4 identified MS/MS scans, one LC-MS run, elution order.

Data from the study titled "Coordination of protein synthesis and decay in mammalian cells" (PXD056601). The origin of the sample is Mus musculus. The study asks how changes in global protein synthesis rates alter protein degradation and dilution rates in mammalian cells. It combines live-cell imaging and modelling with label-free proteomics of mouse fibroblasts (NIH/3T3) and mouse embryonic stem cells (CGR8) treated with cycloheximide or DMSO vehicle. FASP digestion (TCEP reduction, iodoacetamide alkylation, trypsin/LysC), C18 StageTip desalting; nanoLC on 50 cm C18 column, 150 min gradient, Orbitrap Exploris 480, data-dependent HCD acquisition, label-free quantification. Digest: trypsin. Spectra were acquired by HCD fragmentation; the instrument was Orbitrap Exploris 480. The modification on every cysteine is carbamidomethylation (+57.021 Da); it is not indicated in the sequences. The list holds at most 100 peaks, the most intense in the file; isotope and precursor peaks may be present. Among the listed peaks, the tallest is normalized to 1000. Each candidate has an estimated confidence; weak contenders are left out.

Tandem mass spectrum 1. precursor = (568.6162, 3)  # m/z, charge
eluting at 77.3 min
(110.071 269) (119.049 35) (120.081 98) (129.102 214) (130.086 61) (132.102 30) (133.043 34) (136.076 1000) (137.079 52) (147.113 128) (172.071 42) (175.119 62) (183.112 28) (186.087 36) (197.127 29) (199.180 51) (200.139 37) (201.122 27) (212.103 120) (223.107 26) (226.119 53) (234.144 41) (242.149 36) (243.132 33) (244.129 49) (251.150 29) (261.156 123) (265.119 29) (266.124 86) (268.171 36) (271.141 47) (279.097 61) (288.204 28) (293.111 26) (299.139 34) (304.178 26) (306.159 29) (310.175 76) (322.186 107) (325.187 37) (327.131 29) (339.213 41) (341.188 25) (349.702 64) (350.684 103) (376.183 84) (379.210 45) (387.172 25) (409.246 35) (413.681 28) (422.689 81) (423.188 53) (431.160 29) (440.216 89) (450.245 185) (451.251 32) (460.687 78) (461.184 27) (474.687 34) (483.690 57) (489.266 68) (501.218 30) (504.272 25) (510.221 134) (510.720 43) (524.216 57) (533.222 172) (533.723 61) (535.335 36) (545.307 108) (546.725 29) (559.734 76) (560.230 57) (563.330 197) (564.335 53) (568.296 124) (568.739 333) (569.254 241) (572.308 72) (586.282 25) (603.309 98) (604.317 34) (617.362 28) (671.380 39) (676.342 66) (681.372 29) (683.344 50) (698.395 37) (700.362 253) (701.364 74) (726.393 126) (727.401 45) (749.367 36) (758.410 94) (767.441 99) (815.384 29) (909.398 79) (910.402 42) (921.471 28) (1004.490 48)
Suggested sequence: ALHQLYYDPNIDNK
Estimated confidence: confident, 99%
Mass error: -2.8 ppm; Intensity explained: 53%; Cleavages seen: 11 of 13; Protein's organism: Mus musculus
Annotation: Imm-H = 110.071, y1-H2O = 129.102, y1-NH3 = 130.086, Imm-Y = 136.076, Imm-Y isotope = 137.079, y1 = 147.113, int. PN = 212.103, int. QL = 242.149, y2-NH3 = 244.129, int. LH = 251.150, y2 = 261.156, int. HQ = 266.124, int. YD = 279.097, int. YY-CO = 299.139, b3-H2O = 304.178, b3 = 322.186, int. PNI = 325.187, int. YY = 327.131, y6 2+ = 350.684, y3 = 376.183, int. LHQ = 379.210, int. LYY = 440.216, b4 = 450.245, b4 isotope = 451.251, y4 = 489.266, a5 = 535.335, b5 = 563.330, b5 isotope = 564.335, y5-NH3 = 586.282, y5 = 603.309, y5 isotope = 604.317, a6 = 698.395, y6 = 700.362, y6 isotope = 701.364, b6 = 726.393, b6 isotope = 727.401, y7 = 815.384, b8 = 1004.490

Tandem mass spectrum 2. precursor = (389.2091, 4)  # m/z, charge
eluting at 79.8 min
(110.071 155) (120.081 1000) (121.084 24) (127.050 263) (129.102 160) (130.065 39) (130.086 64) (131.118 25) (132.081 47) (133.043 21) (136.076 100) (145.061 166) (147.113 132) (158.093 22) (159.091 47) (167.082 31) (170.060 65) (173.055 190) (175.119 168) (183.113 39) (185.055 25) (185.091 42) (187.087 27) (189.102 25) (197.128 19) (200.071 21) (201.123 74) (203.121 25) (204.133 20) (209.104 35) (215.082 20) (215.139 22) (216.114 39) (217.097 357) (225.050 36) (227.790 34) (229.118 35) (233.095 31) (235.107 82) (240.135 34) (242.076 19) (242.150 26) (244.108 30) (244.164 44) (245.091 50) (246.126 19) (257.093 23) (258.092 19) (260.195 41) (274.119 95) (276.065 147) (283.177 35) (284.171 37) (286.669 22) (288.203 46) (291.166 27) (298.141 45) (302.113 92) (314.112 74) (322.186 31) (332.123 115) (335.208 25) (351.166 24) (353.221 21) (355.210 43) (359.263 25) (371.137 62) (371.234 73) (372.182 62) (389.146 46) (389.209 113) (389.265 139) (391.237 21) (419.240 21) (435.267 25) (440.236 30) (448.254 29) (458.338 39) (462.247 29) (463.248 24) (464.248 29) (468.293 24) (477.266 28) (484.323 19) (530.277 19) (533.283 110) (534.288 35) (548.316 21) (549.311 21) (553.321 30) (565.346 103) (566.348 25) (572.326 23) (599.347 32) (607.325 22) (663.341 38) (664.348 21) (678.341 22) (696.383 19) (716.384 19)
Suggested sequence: EKLQMVEMPLAHK
Estimated confidence: probable, 90%
Mass error: -2.1 ppm; Intensity explained: 17%; Cleavages seen: 7 of 12; Protein's organism: Mus musculus
Annotation: Imm-H = 110.071, y1-H2O = 129.102, y1-NH3 = 130.086, y1 = 147.113, b2-H2O = 240.135, y5 2+ = 283.177, y2 = 284.171, b3-H2O = 353.221, y3 = 355.210, b3 = 371.234, precursor 4+ = 389.209, y4 = 468.293, y5-NH3 = 548.316, y5 = 565.346, y5 isotope = 566.348, y6 = 696.383

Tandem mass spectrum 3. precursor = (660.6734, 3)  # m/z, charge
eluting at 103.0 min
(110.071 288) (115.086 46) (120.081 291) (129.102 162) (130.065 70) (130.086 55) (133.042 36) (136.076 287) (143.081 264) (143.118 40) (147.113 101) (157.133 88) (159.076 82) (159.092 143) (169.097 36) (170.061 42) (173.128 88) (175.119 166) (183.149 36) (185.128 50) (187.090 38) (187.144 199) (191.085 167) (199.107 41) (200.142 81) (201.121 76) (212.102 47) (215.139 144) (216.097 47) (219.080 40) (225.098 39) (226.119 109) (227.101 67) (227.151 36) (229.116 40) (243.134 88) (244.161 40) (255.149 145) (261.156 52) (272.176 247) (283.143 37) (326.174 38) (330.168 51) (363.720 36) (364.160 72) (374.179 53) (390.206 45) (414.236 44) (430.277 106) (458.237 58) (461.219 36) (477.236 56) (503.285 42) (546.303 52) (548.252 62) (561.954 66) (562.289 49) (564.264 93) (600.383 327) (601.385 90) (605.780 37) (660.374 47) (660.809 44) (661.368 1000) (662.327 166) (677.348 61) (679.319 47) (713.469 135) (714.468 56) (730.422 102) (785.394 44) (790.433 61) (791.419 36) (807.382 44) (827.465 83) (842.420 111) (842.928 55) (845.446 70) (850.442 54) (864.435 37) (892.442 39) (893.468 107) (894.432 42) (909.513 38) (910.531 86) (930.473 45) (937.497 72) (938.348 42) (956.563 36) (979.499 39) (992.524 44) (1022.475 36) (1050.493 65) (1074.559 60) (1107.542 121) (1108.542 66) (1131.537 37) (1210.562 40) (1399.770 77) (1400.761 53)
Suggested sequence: LETILSLCAEYTKPEGR
Estimated confidence: probable, 90%
Mass error: -2.5 ppm; Intensity explained: 13%; Cleavages seen: 7 of 16; Protein's organism: Mus musculus
Annotation: Imm-C(cam) = 133.042, Imm-Y = 136.076, y1 = 175.119, a2 = 215.139, b2 = 243.134, b3-H2O = 326.174, y4 = 458.237, y10 2+ = 605.780, y11 2+ = 662.327, y7 = 850.442, b16-H2O 2+ = 894.432, y8 = 979.499, y10 = 1210.562

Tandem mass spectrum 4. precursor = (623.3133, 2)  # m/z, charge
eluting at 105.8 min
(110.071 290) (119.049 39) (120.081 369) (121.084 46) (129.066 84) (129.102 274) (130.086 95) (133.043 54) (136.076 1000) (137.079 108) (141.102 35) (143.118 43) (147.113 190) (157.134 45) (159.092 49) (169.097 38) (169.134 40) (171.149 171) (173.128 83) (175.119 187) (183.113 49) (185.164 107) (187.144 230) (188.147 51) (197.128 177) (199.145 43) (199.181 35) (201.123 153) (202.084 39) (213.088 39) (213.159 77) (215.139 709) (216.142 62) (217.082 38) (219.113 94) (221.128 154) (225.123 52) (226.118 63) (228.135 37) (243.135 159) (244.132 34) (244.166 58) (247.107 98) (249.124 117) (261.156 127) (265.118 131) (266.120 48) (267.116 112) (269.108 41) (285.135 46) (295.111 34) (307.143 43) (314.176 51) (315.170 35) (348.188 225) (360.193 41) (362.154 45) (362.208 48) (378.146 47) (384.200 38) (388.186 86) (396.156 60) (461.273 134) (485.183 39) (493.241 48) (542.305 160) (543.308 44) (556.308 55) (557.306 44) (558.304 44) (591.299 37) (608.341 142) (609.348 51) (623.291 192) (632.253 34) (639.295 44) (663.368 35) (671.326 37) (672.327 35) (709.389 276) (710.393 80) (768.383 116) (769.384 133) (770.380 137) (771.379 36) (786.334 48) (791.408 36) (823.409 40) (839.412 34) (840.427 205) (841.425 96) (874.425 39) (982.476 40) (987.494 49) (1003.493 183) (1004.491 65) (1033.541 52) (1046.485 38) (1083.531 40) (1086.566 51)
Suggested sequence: EIYMTFLSNK
Estimated confidence: confident, 99%
Mass error: +0.8 ppm; Intensity explained: 57%; Cleavages seen: 8 of 9; Protein's organism: Mus musculus
Annotation: Imm-F = 120.081, Imm-F isotope = 121.084, y1-H2O = 129.102, y1-NH3 = 130.086, Imm-Y = 136.076, Imm-Y isotope = 137.079, y1 = 147.113, int. LS-CO = 173.128, int. LS-H2O = 183.113, int. LS = 201.123, int. SN = 202.084, a2 = 215.139, a2 isotope = 216.142, int. TF-CO = 221.128, b2-H2O = 225.123, b2 = 243.135, y2-NH3 = 244.132, int. TF = 249.124, y2 = 261.156, int. YM-CO = 267.116, int. YM = 295.111, int. LSN = 315.170, y3 = 348.188, int. TFL = 362.208, int. YMT-H2O = 378.146, b3-H2O = 388.186, int. YMT = 396.156, y4 = 461.273, y8-H2O 2+ = 493.241, y5 = 608.341, y5 isotope = 609.348, y6 = 709.389, y6 isotope = 710.393, y7-NH3 = 823.409, y7 = 840.427, y7 isotope = 841.425, y8 = 1003.493, y8 isotope = 1004.491